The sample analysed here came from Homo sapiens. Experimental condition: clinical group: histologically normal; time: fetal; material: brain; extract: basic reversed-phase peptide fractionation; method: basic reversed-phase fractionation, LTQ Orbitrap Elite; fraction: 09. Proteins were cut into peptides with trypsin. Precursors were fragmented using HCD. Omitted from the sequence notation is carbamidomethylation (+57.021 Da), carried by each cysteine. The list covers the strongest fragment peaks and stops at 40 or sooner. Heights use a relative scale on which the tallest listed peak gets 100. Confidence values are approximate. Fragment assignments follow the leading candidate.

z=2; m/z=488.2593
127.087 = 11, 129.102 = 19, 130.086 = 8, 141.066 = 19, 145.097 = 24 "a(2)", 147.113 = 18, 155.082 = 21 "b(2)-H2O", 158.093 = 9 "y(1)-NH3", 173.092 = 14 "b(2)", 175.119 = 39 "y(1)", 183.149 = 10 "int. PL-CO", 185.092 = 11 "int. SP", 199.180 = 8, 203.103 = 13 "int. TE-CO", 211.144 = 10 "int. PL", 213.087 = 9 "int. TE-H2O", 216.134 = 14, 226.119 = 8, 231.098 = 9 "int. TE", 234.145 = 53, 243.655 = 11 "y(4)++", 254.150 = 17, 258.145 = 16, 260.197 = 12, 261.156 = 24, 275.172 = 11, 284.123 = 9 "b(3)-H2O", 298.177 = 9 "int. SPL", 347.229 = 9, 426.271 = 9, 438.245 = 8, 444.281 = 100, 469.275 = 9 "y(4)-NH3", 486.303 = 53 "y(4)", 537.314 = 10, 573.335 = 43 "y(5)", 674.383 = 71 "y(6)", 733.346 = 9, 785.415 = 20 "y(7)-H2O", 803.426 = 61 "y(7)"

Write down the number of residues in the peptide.
9 residues long.

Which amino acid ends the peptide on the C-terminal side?
Arginine, i.e. R.

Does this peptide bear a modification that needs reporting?
No, none.

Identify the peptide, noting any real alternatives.
ATETSPLTR 0.99

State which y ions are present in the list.
y1, y4, y5, y6 and y7.

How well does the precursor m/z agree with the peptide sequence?
Expected m/z 488.2589; deviation +0.8 ppm.

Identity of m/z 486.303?
mz=486.303; ion=y(4); description=the last 4 residues (PLTR), charge 1+